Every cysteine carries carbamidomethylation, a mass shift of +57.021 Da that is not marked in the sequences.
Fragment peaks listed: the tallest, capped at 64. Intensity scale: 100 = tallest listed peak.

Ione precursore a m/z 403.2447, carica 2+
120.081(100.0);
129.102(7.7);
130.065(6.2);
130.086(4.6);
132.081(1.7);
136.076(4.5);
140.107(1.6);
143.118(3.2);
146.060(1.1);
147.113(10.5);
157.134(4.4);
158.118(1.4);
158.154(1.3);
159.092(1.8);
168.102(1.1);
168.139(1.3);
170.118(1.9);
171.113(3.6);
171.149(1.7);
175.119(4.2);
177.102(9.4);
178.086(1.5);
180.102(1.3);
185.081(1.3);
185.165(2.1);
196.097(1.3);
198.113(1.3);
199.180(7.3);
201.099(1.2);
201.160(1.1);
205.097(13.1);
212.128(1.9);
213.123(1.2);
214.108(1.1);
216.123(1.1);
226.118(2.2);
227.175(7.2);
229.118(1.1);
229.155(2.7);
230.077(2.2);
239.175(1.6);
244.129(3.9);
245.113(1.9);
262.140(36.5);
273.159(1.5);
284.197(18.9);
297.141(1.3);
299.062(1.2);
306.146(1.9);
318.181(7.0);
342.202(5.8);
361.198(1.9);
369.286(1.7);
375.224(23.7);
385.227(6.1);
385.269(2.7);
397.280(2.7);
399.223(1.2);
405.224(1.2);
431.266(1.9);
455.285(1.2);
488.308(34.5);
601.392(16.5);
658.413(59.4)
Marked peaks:
* 147.113 = y1+ +K
* 262.140 = y2+ +D
* 375.224 = y3+ +I
* 488.308 = y4+ +L
* 601.392 = y5+ +I
* 658.413 = y6+ +G
* 205.097 = b2+ +FG
* 318.181 = b3+ +I
* 431.266 = b4+ +L
* 129.102 = y1-H2O+
* 130.086 = y1-NH3+
* 244.129 = y2-H2O+
* 245.113 = y2-NH3+
* 177.102 = a2+
* 143.118 = internal-GI-CO
* 171.113 = internal-GI
* 199.180 = internal-IL-CO
* 227.175 = internal-IL
* 229.118 = internal-ID
* 284.197 = internal-GIL
* 342.202 = internal-LID
* 397.280 = internal-GILI
* 455.285 = internal-ILID
* 120.081 = immonium F
Likeliest peptide: FGILIDK
Estimated confidence: firm, 99%
PTMs: none
Formula: C39H64N8O10
Monoisotopic mass: 804.4745 Da
Mass error: +0.4 ppm
Explained intensity: 83%
Cleavages seen: 6 of 6
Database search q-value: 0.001
From protein: Glycogenin glucosyltransferase (CAALFM_C101360CA, A0A1D8PCG4)
Neutral mass: 804.475 Da

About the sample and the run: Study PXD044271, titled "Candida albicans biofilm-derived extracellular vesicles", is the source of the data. Taxon: Candida albicans. Biofilm EVs (20 µg protein) lysed in SDS with sonication, TCA precipitated, SP3 bead cleanup, DTT/IAA, Trypsin/Lys-C digestion; nanoLC (PepMap C18) coupled to Q Exactive, data-dependent MS/MS, Mascot search against Swiss-Prot Fungi. The sample: strain: SC5314; material: biofilm-derived extracellular vesicles; medium: RPMI 1640 with HEPES; time: 48 h biofilm growth. Cleavage enzyme: trypsin. The instrument was Q Exactive HF.